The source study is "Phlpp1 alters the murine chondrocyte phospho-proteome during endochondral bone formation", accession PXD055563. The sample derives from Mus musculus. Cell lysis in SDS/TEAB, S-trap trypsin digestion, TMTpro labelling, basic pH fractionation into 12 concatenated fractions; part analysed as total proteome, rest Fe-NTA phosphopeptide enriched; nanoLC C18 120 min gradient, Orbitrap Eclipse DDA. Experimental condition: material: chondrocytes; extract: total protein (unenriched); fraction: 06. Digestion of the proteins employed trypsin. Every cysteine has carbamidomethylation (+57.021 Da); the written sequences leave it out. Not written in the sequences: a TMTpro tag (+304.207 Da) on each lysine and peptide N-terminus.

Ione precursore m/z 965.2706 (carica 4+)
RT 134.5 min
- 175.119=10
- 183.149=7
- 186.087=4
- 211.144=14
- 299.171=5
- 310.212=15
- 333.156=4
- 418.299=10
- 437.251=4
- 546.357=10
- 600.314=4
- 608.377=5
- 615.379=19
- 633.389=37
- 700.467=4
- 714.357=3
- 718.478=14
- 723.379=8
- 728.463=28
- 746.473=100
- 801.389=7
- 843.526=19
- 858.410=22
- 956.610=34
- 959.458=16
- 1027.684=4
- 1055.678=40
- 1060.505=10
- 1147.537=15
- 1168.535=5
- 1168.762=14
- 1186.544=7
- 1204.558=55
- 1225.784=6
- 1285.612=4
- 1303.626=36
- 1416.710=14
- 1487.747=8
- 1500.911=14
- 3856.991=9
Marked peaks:
| m/z | ion |
|---|---|
| 175.119 | y1 |
| 183.149 | IP-CO internal |
| 186.087 | GQ internal |
| 211.144 | IP internal |
| 299.171 | IGQ internal |
| 310.212 | PLV internal |
| 333.156 | GQF internal |
| 418.299 | b1 |
| 437.251 | y3 |
| 546.357 | b2 |
| 600.314 | y4 |
| 608.377 | PLVIGQ internal |
| 615.379 | b3-H2O |
| 633.389 | b3 |
| 714.357 | y5 |
| 718.478 | a4 |
| 728.463 | b4-H2O |
| 746.473 | b4 |
| 801.389 | y6 |
| 843.526 | b5 |
| 858.410 | y7 |
| 956.610 | b6 |
| 959.458 | y8 |
| 1027.684 | a7 |
| 1055.678 | b7 |
| 1060.505 | y9 |
| 1147.537 | y10 |
| 1168.762 | b8 |
| 1186.544 | y11-H2O |
| 1204.558 | y11 |
| 1225.784 | b9 |
| 1285.612 | y12-H2O |
| 1303.626 | y12 |
| 1416.710 | y13 |
| 1487.747 | y14 |
| 1500.911 | b11 |
Best match: IQSIPLVIGQFLEAVDQNTAIVGSTTGSNYYVR
P(correct): 0.99
Lower-ranked matches: none
Mods: only the fixed ones
Chemical formula: C167[13C]7H278N42[15N]2O54
Calculated mass: 3857.0536 Da
Precursor mass error: -0.1 ppm
Matched intensity: 96%
Cleavages seen: 23 of 32
Species: Mus musculus
Observed mass: 3857.053 Da
Stretches of unproven order: Q10-F11, L12-T19, Y31-V32